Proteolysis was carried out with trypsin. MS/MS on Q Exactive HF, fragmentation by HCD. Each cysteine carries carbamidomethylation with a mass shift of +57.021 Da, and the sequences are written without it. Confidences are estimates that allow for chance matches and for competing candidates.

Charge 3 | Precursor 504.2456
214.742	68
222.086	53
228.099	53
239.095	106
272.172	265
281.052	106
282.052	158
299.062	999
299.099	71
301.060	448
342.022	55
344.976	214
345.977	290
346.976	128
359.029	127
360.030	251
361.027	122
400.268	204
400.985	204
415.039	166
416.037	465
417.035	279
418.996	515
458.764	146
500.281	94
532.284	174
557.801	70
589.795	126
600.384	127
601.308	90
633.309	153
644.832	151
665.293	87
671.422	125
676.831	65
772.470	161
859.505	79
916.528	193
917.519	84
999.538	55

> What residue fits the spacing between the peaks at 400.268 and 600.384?
It works out to 200.116, which fits lysine (K) with lactylation (residue mass 200.116).

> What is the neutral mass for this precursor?
The calculation (m/z − 1.00728) × 3 returns 1509.715 Da.

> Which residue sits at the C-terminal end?
It is arginine (R).

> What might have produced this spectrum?
ASSSDM(+15.99)GSTAK(+72.02)KPR
Confidence in the match: 85%

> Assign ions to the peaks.
b3-H2O	228.099
y2	272.172
y3	400.268
y8++	458.764
y9-CH4SO++	500.281
y9++	532.284
y10-CH4SO++	557.801
y10++	589.795
y4	600.384
y11++	633.309
y12-CH4SO++	644.832
y5	671.422
y12++	676.831
y6	772.470
y7	859.505
y8	916.528

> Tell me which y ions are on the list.
y2, y3, y4, y5, y6, y7, y8, y9, y10, y11 and y12.

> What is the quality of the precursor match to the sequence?
We calculate m/z 504.2437, so the error is +3.7 ppm.